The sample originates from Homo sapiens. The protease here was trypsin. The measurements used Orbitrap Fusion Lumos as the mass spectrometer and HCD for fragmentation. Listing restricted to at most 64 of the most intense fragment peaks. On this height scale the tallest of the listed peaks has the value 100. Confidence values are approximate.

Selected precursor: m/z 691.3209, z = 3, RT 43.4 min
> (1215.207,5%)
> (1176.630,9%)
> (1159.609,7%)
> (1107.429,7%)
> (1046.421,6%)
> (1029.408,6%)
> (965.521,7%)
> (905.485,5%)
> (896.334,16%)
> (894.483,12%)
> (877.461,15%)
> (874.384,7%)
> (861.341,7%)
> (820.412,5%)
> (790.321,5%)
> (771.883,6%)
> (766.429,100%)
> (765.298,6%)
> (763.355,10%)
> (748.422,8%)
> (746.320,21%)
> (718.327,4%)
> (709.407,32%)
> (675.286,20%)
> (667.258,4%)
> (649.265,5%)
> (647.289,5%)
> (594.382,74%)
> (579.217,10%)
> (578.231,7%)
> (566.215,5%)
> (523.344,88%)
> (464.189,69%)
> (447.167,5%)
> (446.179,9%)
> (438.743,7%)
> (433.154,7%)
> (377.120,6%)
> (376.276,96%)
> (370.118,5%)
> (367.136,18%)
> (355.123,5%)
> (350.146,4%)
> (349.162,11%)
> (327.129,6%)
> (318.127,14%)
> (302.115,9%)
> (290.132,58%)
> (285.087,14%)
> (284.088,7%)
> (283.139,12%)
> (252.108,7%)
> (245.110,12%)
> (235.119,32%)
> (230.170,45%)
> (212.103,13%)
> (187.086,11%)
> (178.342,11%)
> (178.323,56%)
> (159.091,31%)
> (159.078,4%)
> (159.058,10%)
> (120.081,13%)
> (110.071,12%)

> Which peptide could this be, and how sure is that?
MWDPHNDPNAQGDAFK[+229.1629] (confidence 99%)

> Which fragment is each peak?
110.071 [Imm-H] | 120.081 [Imm-F] | 159.091 [Imm-W] | 212.103 [int(PN)] | 230.170 [intact tag] | 235.119 [int(PH)] | 252.108 [int(HN)] | 283.139 [int(PNA)] | 290.132 [a2] | 302.115 [int(WD)] | 318.127 [b2] | 327.129 [int(NDP)] | 349.162 [int(PHN)] | 350.146 [int(DPH)] | 367.136 [int(HND)] | 376.276 [y1] | 433.154 [b3] | 438.743 [y6-H2O^2] | 464.189 [int(DPHN)] | 523.344 [y2] | 594.382 [y3] | 667.258 [b5] | 675.286 [int(PHNDPN)] | 709.407 [y4] | 748.422 [y5-H2O] | 766.429 [y5] | 771.883 [y12^2] | 820.412 [y13^2] | 877.461 [y6-NH3] | 894.483 [y6] | 896.334 [b7] | 965.521 [y7] | 1107.429 [b9] | 1176.630 [y9]

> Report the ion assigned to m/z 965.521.
For m/z 965.521, the assignment is y7: the last 7 residues (AQGDAFK), charge 1+.

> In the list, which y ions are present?
y1, y2, y3, y4, y5, y6, y7, y9, y12 and y13.

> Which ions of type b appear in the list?
b2, b3, b5, b7 and b9.

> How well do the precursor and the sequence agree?
Error -0.6 ppm vs. calculated m/z 691.3213.